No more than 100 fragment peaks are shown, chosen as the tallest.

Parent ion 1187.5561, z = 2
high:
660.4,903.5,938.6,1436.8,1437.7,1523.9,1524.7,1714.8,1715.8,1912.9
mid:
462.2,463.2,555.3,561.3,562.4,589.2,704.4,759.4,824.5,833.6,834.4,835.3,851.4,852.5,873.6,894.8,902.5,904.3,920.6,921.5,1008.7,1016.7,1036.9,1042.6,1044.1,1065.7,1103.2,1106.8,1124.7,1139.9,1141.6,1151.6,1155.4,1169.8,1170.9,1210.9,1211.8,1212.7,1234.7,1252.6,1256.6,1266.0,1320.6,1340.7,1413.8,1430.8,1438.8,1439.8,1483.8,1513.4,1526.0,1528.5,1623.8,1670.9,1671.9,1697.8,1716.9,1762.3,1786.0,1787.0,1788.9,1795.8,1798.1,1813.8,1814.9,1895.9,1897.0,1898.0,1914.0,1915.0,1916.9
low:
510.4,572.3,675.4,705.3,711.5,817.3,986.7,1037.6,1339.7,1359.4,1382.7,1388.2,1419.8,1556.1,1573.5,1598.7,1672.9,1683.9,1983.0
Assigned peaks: y_4 at 462.2, y_4 13C at 463.2, y_5 at 561.3, b_5-NH3 at 572.3, b_5 at 589.2, y_6 at 660.4, b_6 at 704.4, b_6 13C at 705.3, y_7 at 759.4, b_7 at 851.4, b_7 13C at 852.5, y_8 at 873.6, b_8-H2O at 920.6, b_8-H2O 13C at 921.5, b_8 at 938.6, y_18^2+ at 1008.7, b_12-H2O at 1320.6, y_12 at 1339.7, y_13-NH3 at 1419.8, y_13 at 1436.8, y_13 13C at 1437.7, b_13-H2O at 1483.8, y_14 at 1523.9, y_14 13C at 1524.7, b_14-NH3 at 1598.7, y_15 at 1670.9, y_15 13C at 1671.9, b_15-NH3 at 1697.8, b_15 at 1714.8, b_15 13C at 1715.8, y_16 at 1786.0, y_16 13C at 1787.0, b_16-H2O at 1795.8, b_16 at 1813.8, b_16 13C at 1814.9, b_17-NH3 at 1895.9, y_17-NH3 at 1898.0, b_17 at 1912.9, b_17 13C at 1914.0, b_18-NH3 at 1983.0
Peptide call: (cam)-TSLTEDFSPESSYNVVVSAER, possible, 50% or TSLTE(cam)DFSPESSYNVVVSAER, unlikely, 10% or none of these, possible, 40%
The peaks do not settle the modification site.

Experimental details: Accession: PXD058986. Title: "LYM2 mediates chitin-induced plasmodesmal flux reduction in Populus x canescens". This sample is of Populus tremula x Populus alba origin. The study asks whether poplar LYM2 paralogs and PcLYM2-2 splice variants are made as proteins and bind chitin. Leaf protein extracts of soil-grown grey poplar were enriched on chitin magnetic beads, and the pull-downs were separated by SDS-PAGE, digested in-gel and analysed by LC-MS/MS; there is no control group. Sample details: strain: INRA 717-1B4; material: leaf; extract: chitin bead affinity pull-down, SDS-PAGE gel slice in-gel tryptic digest. Peptides were produced with trypsin as the protease. The peptides were measured on LTQ Orbitrap Velos. Fragment m/z values are accurate only to about 0.5.